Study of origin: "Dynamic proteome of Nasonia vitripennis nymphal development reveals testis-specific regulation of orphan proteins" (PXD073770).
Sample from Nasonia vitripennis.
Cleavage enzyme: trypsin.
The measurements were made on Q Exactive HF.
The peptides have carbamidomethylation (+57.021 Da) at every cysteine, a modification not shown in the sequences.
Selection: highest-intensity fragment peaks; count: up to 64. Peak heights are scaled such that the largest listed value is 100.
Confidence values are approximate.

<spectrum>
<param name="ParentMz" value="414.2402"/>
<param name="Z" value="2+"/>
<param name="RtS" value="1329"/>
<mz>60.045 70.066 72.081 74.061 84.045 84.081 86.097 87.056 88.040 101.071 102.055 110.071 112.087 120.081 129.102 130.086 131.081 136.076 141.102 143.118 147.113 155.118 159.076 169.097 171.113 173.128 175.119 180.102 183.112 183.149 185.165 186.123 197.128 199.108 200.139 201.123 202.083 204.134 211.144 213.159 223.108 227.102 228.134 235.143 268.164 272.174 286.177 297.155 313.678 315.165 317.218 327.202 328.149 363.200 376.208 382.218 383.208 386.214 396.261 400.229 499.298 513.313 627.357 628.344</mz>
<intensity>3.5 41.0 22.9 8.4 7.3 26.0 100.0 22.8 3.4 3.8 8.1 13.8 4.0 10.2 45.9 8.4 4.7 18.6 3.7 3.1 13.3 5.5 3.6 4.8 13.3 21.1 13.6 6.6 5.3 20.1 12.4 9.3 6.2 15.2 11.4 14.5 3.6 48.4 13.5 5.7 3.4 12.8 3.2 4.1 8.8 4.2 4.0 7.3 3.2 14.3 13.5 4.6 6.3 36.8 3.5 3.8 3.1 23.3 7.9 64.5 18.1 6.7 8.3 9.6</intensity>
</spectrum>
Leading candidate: LSNIPAGR, 99%
Mods: none | Formula: C35H62N12O11 | Monoisotopic mass: 826.4661 Da | Explained intensity: 38% | Bond coverage: 4 of 7 | Protein: RAP domain-containing protein (A0A7M6UUU4) | Species: Nasonia vitripennis | Observed mass: 826.466 Da
Interpreted peaks:
ion	m/z
imm. S	60.045
imm. P	70.066
imm. L/I	86.097
imm. N	87.056
imm. R-NH3	112.087
a2	173.128
y1	175.119
b2-H2O	183.112
b2	201.123
b3-H2O	297.155
b3	315.165
y4-H2O	382.218
y4	400.229
y5	513.313
y6	627.357
Further peaks fit a co-eluting peptide: TPEIGGPR (2+, m/z 413.73): b2 199.108, b3 328.149, y4 386.214, y5 499.298, y6 628.344